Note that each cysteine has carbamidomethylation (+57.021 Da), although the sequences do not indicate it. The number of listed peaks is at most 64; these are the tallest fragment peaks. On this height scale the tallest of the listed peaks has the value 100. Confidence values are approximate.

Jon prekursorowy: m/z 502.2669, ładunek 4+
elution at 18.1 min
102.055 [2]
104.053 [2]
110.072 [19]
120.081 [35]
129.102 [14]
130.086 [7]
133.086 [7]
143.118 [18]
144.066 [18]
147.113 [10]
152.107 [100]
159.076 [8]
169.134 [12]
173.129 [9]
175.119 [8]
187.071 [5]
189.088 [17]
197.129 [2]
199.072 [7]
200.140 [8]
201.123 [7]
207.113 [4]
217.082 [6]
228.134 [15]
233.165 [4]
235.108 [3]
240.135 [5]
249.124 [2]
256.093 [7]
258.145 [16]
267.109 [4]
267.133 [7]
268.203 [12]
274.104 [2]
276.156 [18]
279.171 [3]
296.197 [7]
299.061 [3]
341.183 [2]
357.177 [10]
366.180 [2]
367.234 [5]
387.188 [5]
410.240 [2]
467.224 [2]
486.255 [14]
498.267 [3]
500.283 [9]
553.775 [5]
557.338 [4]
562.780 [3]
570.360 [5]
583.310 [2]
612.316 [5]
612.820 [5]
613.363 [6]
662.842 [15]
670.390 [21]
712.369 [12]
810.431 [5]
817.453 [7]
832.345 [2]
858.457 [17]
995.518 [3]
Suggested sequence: DTGIK[+68.0262]VTVEHPDKLEEK (prob. 99%)
Elemental formula: C88H144N22O31
Calculated monoisotopic mass: 2005.0368 Da
Mass error: +0.9 ppm
Explained intensity: 38%
Bond coverage: 11 of 16
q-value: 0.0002
Protein: Maltose/maltodextrin-binding periplasmic protein (malE, P0AEY0)
Protein's organism: Escherichia coli
Neutral mass: 2005.038 Da
Order not fixed by the main ion series: D1-T2, P11-E15
Fragment assignments: 102.06 = imm. E | 110.07 = imm. H | 129.10 = y1-18 | 130.09 = y1-17 | 147.11 = y1 | 189.09 = a2 | 199.07 = b2-18 | 217.08 = b2 | 256.09 = b3-18 | 258.15 = y2-18 | 274.10 = b3 | 276.16 = y2 | 341.18 = internal PDK | 366.18 = internal VEH | 367.23 = internal GIK[+68.0262] | 387.19 = b4 | 467.22 = internal TVEH | 486.26 = internal DKLE | 498.27 = y8^2 | 553.78 = y9-18^2 | 562.78 = y9^2 | 583.31 = b5 | 612.32 = y10^2 | 612.82 = y10^2+i | 662.84 = y11^2 | 712.37 = y12^2 | 810.43 = y13^2 | 858.46 = y7 | 995.52 = y8

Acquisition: Sample from Escherichia coli. Sample conditions: material: whole-cell protein; genotype: wild type; extract: crotonyl-lysine peptide enrichment. Digestion of the proteins employed trypsin. Acquired on Q Exactive with HCD.